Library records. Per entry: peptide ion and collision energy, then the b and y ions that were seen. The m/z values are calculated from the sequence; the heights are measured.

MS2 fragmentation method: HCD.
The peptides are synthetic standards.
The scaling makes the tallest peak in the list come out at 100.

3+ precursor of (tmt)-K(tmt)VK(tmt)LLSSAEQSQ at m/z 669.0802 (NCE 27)
[
147.076  56% "y1"
234.108  80% "y2"
294.218  2% "b1²⁺"
362.167  9% "y3"
491.210  3% "y4"
522.381  4% "b3²⁺"
578.923  7% "b4²⁺"
587.428  2% "b1"
635.465  26% "b5²⁺"
649.279  2% "y6"
678.981  13% "b6²⁺"
722.497  13% "b7²⁺"
736.311  3% "y7"
758.016  29% "b8²⁺"
822.537  72% "b9²⁺"
886.566  100% "b10²⁺"
930.082  54% "b11²⁺"
]

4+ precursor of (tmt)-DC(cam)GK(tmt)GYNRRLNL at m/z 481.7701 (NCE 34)
[
132.102  11% "y1"
345.197  56% "b1"
460.257  56% "b4²⁺"
470.584  11% "b8³⁺"
488.768  100% "b5²⁺"
522.617  11% "b9³⁺"
527.294  67% "y11³⁺"
570.300  11% "b6²⁺"
]

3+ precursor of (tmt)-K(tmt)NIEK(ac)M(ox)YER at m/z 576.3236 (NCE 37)
[
175.119  63% "y1"
294.218  15% "b1²⁺"
304.162  5% "y2"
351.239  29% "b2²⁺"
407.781  18% "b3²⁺"
467.225  10% "y3"
472.302  54% "b4²⁺"
557.355  100% "b5²⁺"
587.428  4% "b1"
630.873  22% "b6²⁺"
701.471  3% "b2"
712.405  4% "b7²⁺"
776.926  7% "b8²⁺"
784.366  2% "y5"
913.408  3% "y6"
943.598  3% "b4"
1140.535  2% "y8"
]

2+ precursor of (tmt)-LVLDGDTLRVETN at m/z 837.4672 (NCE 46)
[
133.061  6% "y1"
234.108  5% "y2"
343.254  100% "b1"
442.323  50% "b2"
555.407  17% "b3"
618.321  4% "y5"
670.434  28% "b4"
727.455  7% "b5"
731.405  5% "y6"
832.452  23% "y7"
842.482  34% "b6"
943.530  9% "b7"
1004.501  17% "y9"
1232.612  3% "y11"
]

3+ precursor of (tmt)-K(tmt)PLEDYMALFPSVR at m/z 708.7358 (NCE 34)
[
175.119  18% "y1"
294.218  25% "b1²⁺"
399.286  9% "b3²⁺"
458.272  23% "y4"
463.807  18% "b4²⁺"
521.321  100% "b5²⁺"
587.428  14% "b1"
602.853  36% "b6²⁺"
605.341  18% "y5"
668.373  34% "b7²⁺"
703.891  55% "b8²⁺"
718.425  16% "y6"
760.433  30% "b9²⁺"
789.462  25% "y7"
833.968  9% "b10²⁺"
920.502  11% "y8"
1083.566  18% "y9"
1198.593  5% "y10"
1327.635  2% "y11"
1537.772  9% "y13"
]

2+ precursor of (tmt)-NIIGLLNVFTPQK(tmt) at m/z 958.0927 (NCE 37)
[
344.213  46% "b1"
376.276  27% "y1"
457.297  52% "b2"
504.334  5% "y2"
570.381  33% "b3"
601.387  100% "y3"
627.403  36% "b4"
702.435  25% "y4"
740.487  37% "b5"
849.503  19% "y5"
853.571  21% "b6"
948.572  7% "y6"
967.614  27% "b7"
1062.615  11% "y7"
1066.682  15% "b8"
1175.699  7% "y8"
1213.751  8% "b9"
1288.783  2% "y9"
1314.798  6% "b10"
1345.804  9% "y10"
1458.888  4% "y11"
1571.972  1% "y12"
]

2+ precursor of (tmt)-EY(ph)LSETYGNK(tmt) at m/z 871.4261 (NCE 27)
[
359.213  74% "b1"
376.276  100% "y1"
490.319  29% "y2"
547.340  95% "y3"
602.242  34% "b2"
710.403  45% "y4"
715.327  47% "b3"
802.359  17% "b4"
811.451  72% "y5"
931.401  48% "b5"
940.494  19% "y6"
1027.526  32% "y7"
1032.449  15% "b6"
1140.610  12% "y8"
1195.512  15% "b7"
1252.534  8% "b8"
1366.577  13% "b9"
1383.640  15% "y9"
]

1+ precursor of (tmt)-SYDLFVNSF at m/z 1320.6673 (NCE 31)
[
317.202  8% "b1"
480.266  8% "b2"
595.292  100% "b3"
708.377  60% "b4"
855.445  80% "b5"
954.513  33% "b6"
1068.556  18% "b7"
1155.588  5% "b8"
]

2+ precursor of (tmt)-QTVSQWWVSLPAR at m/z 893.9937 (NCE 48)
[
175.119  74% "y1"
246.156  5% "y2"
343.209  41% "y3"
358.229  100% "b1"
456.293  12% "y4"
459.276  64% "b2"
543.325  12% "y5"
558.345  29% "b3"
642.393  5% "y6"
645.377  28% "b4"
773.435  44% "b5"
828.473  6% "y7"
959.515  11% "b6"
1014.552  4% "y8"
1229.643  2% "y10"
]

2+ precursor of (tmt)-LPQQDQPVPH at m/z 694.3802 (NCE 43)
[
156.077  100% "y1"
253.130  62% "y2"
343.254  85% "b1"
440.307  7% "b2"
568.366  37% "b3"
696.424  10% "b4"
811.451  44% "b5"
939.510  23% "b6"
1036.562  4% "b7"
]